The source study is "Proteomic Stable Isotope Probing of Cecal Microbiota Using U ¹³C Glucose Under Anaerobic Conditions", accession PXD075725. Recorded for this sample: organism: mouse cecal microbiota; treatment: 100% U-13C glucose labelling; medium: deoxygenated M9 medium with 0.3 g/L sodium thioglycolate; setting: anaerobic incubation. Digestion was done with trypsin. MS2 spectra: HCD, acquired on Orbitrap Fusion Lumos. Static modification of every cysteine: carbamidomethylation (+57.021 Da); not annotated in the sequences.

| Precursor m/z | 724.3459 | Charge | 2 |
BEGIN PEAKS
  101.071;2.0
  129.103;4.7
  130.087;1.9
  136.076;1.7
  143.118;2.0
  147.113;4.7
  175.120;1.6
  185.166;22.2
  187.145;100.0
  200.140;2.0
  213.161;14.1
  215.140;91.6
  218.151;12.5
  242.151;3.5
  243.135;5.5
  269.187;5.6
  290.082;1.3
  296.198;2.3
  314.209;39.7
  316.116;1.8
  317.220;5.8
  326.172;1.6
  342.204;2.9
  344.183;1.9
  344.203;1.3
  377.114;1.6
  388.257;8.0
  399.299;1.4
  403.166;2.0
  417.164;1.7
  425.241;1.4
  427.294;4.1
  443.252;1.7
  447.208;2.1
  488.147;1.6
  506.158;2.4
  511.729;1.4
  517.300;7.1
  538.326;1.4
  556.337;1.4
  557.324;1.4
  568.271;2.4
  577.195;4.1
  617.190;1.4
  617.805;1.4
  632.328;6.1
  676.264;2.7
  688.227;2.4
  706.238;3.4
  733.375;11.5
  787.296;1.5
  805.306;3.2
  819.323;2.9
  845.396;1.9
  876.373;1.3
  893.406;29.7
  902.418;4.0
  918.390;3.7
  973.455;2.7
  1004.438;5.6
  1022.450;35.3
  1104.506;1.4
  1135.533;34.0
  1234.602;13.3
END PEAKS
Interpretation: VIMMAGPCAVENR [90%]
Mods: only the fixed ones | Error: -0.6 ppm | Backbone bonds with an ion: 6 of 12
Peak identities: 175.120 -> y1; 185.166 -> a2; 213.161 -> b2; 344.203 -> b3; 845.396 -> y7; 902.418 -> y8; 973.455 -> y9; 1104.506 -> y10